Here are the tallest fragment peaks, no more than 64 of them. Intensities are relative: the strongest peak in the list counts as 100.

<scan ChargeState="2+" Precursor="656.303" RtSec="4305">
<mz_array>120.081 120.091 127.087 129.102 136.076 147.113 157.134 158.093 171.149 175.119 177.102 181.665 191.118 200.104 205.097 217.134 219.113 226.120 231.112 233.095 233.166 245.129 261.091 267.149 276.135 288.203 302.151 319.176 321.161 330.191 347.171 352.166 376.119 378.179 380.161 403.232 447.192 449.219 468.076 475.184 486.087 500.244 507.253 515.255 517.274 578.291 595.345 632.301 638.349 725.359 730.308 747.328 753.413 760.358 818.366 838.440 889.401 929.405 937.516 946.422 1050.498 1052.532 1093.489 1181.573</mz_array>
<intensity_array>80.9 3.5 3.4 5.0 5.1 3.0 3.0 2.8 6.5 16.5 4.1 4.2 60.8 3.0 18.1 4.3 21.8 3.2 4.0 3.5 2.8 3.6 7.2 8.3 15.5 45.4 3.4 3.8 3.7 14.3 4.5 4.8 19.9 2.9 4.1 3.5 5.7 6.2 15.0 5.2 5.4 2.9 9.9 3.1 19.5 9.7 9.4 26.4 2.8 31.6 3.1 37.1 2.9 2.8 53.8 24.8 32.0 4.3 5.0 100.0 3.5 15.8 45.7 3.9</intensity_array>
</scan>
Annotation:
120.081 Imm-F
158.093 y1-NH3
175.119 y1
177.102 FG-CO internal
191.118 a2
200.104 GAA internal
205.097 FG internal
219.113 b2
276.135 FGA internal
288.203 y2
347.171 FGAA internal
352.166 FFG internal
403.232 y3
500.244 y4-NH3
517.274 y4
632.301 y5
730.308 y6-NH3
747.328 y6
818.366 y7
889.401 y8
929.405 y9-NH3
946.422 y9
1093.489 y10
Putative IDs: {"AFFGAADDNDLR": 0.99}
Backbone bonds with an ion: 10 of 11; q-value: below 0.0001; Organism: Mycobacterium tuberculosis; Stretches of unproven order: A1-F2
Probably co-isolated: MEDVIFAGTSSR (2+, m/z 656.82): b2 261.091, b3 376.119, b4 475.184, y5 507.253, y6 578.291, y7 725.359, y8 838.440, y9 937.516, y10 1052.532

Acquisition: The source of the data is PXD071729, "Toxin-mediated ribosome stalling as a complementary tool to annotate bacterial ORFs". Origin (species): Mycobacterium tuberculosis H37Rv. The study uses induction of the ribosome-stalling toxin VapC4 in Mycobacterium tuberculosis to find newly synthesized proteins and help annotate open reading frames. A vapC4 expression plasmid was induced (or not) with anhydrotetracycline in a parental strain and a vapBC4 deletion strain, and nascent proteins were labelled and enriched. Enzyme: trypsin. MS used: Orbitrap Eclipse.